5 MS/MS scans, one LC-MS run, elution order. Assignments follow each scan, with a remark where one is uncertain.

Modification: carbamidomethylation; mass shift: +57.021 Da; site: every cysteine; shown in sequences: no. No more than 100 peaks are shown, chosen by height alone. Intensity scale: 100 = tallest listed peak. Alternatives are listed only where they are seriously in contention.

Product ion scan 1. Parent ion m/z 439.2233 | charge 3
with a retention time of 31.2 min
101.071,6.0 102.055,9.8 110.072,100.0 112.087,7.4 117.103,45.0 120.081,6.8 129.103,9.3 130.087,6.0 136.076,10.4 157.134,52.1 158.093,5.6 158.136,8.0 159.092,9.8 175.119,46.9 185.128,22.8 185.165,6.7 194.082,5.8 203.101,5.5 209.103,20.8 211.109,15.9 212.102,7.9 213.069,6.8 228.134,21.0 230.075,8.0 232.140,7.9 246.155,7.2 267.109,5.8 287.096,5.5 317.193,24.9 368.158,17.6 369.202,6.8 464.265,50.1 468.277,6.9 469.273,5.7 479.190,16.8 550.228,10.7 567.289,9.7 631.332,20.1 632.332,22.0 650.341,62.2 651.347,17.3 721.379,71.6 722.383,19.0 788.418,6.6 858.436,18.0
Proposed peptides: no peptide assigned
Observed mass: 1314.648 Da

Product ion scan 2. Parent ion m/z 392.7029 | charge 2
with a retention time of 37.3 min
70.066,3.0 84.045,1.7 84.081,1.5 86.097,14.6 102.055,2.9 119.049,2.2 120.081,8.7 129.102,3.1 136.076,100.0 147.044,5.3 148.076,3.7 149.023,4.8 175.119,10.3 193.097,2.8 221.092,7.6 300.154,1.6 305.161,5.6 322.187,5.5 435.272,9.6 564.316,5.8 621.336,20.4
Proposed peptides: none found
Observed mass: 783.391 Da

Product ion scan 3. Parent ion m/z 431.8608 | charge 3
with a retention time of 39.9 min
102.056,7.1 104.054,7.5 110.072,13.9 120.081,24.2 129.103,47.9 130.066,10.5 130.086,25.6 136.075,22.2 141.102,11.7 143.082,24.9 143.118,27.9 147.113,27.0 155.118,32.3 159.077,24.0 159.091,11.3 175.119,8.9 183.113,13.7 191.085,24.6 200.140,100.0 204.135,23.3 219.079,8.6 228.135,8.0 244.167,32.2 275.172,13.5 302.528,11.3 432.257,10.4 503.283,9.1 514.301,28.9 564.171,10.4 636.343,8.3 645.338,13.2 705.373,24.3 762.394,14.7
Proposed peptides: unknown
Observed mass: 1292.561 Da

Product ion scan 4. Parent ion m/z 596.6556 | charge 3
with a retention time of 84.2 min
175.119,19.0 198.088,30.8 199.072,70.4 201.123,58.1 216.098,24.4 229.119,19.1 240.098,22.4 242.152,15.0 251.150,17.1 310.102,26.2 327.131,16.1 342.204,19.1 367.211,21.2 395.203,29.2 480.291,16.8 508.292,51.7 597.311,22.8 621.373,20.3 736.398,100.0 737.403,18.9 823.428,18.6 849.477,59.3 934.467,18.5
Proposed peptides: no reliable match
Observed mass: 1786.945 Da

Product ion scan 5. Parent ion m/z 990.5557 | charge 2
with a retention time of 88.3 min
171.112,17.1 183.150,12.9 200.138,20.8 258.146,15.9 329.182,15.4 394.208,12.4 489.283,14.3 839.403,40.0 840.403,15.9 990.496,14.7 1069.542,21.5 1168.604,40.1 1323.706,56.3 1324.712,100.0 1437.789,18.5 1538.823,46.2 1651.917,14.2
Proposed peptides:
1. IGASLLQPVSLVQLEQEVG (60%)
2. SIGALTIGVVTKPFSFEGR isolated at M+1 (15%)
3. something unlisted (25%)
More than one peptide fits the precursor and some of the fragments.
Observed mass: 1979.097 Da
Fragment annotation (top candidate):
y14 1538.82
b2 171.11
b4 329.18
y15 1651.92

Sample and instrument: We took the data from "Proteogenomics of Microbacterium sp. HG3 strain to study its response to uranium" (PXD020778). Source organism: Microbacterium sp. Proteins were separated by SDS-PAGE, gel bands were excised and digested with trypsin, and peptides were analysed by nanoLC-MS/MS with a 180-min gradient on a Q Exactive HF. The sample: strain: HG3. The peptides result from digestion with trypsin. The instrument used was Q Exactive HF.